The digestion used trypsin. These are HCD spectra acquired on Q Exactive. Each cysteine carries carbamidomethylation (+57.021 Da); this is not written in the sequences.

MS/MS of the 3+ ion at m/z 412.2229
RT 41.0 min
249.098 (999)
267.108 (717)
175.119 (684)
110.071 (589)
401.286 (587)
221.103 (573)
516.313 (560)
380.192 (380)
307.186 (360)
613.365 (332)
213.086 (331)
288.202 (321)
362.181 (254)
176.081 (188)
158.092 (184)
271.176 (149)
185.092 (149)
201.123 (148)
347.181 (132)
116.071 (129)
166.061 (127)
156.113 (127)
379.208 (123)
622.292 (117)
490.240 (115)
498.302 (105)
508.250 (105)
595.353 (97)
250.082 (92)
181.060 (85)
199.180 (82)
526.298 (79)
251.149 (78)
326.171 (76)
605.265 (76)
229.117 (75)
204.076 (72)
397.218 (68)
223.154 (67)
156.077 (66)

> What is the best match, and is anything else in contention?
1. EHLQNPDILR	99%

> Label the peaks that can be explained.
175.119 is y1+; 288.202 is y2+; 401.286 is y3+; 516.313 is y4+; 613.365 is y5+; 307.186 is y5++; 267.108 is b2+; 380.192 is b3+; 508.250 is b4+; 622.292 is b5+; 158.092 is y1-NH3+; 271.176 is y2-NH3+; 498.302 is y4-H2O+; 595.353 is y5-H2O+; 249.098 is b2-H2O+; 362.181 is b3-H2O+; 490.240 is b4-H2O+; 605.265 is b5-NH3+; 185.092 is PD-CO internal; 201.123 is DI-CO internal; 213.086 is PD internal; 223.154 is HL-CO internal; 229.117 is DI internal; 251.149 is HL internal; 326.171 is PDI internal; 379.208 is HLQ internal; 110.071 is imm(H)